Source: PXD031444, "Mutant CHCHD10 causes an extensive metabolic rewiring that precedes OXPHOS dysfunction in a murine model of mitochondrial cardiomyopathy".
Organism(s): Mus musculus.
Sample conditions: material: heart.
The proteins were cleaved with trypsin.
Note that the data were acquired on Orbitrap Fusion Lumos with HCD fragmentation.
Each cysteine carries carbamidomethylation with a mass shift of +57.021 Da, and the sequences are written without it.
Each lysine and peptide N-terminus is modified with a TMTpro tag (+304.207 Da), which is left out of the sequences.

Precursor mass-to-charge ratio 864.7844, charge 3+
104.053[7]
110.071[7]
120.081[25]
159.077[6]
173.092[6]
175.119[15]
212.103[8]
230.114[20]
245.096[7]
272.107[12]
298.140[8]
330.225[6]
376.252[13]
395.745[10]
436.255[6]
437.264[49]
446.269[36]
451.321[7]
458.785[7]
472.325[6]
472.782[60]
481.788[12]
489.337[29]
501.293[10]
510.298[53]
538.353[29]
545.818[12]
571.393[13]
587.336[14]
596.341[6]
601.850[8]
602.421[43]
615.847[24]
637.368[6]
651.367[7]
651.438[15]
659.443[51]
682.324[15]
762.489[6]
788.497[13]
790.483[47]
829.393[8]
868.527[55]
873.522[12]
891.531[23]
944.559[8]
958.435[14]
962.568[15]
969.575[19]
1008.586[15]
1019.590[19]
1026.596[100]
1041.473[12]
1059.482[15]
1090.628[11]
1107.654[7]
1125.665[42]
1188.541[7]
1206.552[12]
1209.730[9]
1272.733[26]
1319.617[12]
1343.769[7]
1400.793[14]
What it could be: {"MMDFETFLPM[+15.9949]LQHISK": 0.90}
Elemental formula: C105[13C]14H188N22[15N]4O31S3 | Error: -5.1 ppm | Matched intensity: 18% | Bond coverage: 12 of 15 | Taxon: Mus musculus | Measured neutral mass: 2591.331 Da
Ion assignments: 451.321 (y1+) | 538.353 (y2+) | 651.438 (y3+) | 788.497 (y4+) | 458.785 (y5++) | 637.368 (y8++) | 436.255 (b1+) | 682.324 (b3+) | 829.393 (b4+) | 958.435 (b5+) | 1059.482 (b6+) | 1206.552 (b7+) | 1209.730 (y8-CH4SO+) | 1041.473 (b6-H2O+) | 1188.541 (b7-H2O+) | 104.053 (M immonium) | 110.071 (H immonium) | 120.081 (F immonium)
Apparently also in the isolation window: ALIGMTAGATGAFVGTPAEVALIR (3+), giving 175.119 (y1+) | 472.325 (y4+) | 489.337 (b2+) | 571.393 (y5+) | 602.421 (b3+) | 659.443 (b4+) | 790.483 (b5+) | 868.527 (y8+) | 891.531 (b6+) | 962.568 (b7+) | 969.575 (y9+) | 1019.590 (b8+) | 1026.596 (y10+) | 1090.628 (b9+) | 1125.665 (y11+) | 1272.733 (y12+) | 1343.769 (y13+) | 1400.793 (y14+)